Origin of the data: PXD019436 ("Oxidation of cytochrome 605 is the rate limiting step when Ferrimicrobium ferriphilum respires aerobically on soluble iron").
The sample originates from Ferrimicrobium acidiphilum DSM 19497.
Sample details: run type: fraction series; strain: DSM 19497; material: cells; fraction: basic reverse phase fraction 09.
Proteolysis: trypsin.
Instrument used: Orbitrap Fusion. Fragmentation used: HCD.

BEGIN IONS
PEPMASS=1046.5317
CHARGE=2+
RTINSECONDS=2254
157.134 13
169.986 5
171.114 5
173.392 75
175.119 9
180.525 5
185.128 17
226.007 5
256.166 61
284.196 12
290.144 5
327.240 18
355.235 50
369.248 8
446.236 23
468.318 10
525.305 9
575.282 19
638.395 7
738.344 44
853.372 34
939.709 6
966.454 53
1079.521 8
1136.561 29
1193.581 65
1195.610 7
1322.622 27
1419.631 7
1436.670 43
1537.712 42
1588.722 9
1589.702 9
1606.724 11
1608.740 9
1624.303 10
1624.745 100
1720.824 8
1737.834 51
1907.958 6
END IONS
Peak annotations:
y1 +R: 175.119
y2 +D: 290.144
y4 +GV: 446.236
y5 +E: 575.282
y6 +Y: 738.344
y7 +D: 853.372
y8 +L: 966.454
y10 +GI: 1136.561
y11 +G: 1193.581
y12 +E: 1322.622
y13 +N: 1436.670
y14 +T: 1537.712
y15 +S: 1624.745
y16 +L: 1737.834
y18 +AV: 1907.958
b2 +AI: 185.128
b3 +A: 256.166
b4 +V: 355.235
b5 +L: 468.318
y13-17: 1419.631
y15-18: 1606.724
b7-18: 638.395
a2: 157.134
a4: 327.240
internal-AV: 171.114
internal-IAV: 284.196
Candidates:
* AIAVLSTNEGGILDYEGVDR - confident, 99%
Mods: none; Formula: C90H146N24O33; Theoretical neutral mass: 2091.0484 Da; Share of listed intensity explained: 81%; Taxon: Ferrimicrobium acidiphilum; Observed mass: 2091.049 Da; Order not shown by the fragments: A1-I2, G11-I12, G17-V18